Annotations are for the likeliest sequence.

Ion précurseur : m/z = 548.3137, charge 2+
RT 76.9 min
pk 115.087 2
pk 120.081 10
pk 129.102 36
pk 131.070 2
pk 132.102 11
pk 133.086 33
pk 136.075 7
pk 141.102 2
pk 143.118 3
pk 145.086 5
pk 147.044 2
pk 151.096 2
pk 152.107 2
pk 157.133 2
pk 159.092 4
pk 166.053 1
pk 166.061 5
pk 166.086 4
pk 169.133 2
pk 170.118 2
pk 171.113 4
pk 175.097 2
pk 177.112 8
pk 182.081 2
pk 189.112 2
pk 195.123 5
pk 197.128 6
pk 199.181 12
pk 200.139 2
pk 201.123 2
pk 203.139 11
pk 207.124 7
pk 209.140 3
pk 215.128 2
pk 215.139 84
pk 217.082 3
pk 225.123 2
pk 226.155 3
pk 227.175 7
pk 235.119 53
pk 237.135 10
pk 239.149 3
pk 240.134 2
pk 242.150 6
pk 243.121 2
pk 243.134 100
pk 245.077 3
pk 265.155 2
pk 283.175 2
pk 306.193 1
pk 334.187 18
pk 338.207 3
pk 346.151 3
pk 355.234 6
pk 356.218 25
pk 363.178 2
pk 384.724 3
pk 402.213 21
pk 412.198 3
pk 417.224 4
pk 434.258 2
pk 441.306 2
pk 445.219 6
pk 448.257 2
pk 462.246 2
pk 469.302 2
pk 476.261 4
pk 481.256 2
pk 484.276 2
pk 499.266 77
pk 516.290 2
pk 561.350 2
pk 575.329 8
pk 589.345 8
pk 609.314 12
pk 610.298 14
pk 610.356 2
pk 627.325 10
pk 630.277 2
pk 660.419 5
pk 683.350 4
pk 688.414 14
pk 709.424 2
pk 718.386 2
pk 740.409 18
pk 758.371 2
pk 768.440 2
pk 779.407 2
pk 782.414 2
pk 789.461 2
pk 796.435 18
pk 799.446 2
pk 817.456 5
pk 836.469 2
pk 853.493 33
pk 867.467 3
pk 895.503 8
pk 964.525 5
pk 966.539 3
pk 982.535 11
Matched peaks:
- 243.134: b2
- 215.139: a2
- 499.266: y4
- 235.119: int(PH)
- 853.493: y7
- 356.218: b3
- 402.213: y3
- 334.187: int(PHV)
- 740.409: y6
- 610.298: y5-NH3
- 199.181: int(LL-CO)
- 982.535: y8
- 237.135: int(HV)
- 120.081: immonium F
- 627.325: y5
- 207.124: int(PH-CO)
- 227.175: int(LL)
- 355.234: int(LLQ)
- 242.150: int(LQ)
- 964.525: y8-H2O
- 476.261: int(LQPH)
- 166.086: y1
- 209.140: int(HV-CO)
- 338.207: b3-H2O
- 469.302: b4
- 363.178: int(QPH)
- 484.276: int(ELLQ)
- 265.155: y2
- 462.246: int(QPHV)
- 441.306: a4
- 225.123: b2-H2O
- 481.256: y4-H2O
- 836.469: y7-NH3
Best hit: LELLQPHVF
Certainty: near certain, 99%
Mods: none
Chemical formula: C53H82N12O13
Calculated monoisotopic mass: 1094.6124 Da
Precursor mass error: +0.4 ppm
Backbone bonds with an ion: 8 of 8
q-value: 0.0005
Protein match: Integrator complex subunit 1 (INTS1, Q8N201)
Position in protein: 1915-1923
Taxon: Homo sapiens
Precursor neutral mass: 1094.613 Da

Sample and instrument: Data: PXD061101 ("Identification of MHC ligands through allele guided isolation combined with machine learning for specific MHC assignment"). Species: Homo sapiens. Sample conditions: strain: LP-1; material: cell line MHC class I immunopeptides; extract: 35% acetonitrile C18 elution. The peptides were analyzed without enzymatic digestion. Fragmentation was carried out by HCD, with Q Exactive as the instrument.